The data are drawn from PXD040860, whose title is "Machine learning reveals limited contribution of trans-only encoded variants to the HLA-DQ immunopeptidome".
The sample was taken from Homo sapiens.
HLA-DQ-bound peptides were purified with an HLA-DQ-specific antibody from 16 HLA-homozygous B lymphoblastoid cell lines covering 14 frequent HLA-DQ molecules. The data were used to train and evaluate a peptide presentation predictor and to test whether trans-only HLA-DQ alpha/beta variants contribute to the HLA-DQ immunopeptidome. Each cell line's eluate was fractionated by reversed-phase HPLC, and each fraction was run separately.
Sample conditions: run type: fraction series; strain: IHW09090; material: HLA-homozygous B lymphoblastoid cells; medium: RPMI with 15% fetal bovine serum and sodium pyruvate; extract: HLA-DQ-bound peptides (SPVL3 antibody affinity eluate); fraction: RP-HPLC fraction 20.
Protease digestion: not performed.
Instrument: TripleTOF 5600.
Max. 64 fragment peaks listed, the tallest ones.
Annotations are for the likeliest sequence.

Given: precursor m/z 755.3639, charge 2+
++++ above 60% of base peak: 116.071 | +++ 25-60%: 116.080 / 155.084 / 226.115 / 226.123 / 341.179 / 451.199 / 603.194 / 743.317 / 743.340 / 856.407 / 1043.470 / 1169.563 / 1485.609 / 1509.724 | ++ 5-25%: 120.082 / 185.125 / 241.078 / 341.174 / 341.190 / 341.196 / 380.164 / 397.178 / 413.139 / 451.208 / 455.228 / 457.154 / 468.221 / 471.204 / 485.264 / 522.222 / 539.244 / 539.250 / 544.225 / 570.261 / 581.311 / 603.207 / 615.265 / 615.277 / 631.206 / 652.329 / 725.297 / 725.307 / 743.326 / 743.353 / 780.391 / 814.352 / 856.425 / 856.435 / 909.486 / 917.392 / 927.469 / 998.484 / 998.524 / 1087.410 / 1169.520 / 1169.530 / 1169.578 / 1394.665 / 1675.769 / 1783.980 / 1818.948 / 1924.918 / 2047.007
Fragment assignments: {"116.071": "y1", "341.179": "y4", "455.228": "y5", "544.225": "b5", "615.265": "b6", "725.307": "b8-H2O", "743.317": "b8", "856.407": "b9", "998.484": "b11", "1169.530": "b13", "1394.665": "b16", "1509.724": "precursor"}
Ranked matches:
* DGEELAGAIAAGNPGAP (confidence 0.99)
Mods: none; Chemical formula: C63H100N18O25; Mass error: +1.7 ppm; Bonds covered: 8 of 16; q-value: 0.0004; Protein: GH3 domain-containing protein (GHDC, Q8N2G8); Protein positions: 216-232; Neutral mass: 1508.713 Da; Order not shown by the fragments: D1-L5, G7-A8, P14-A16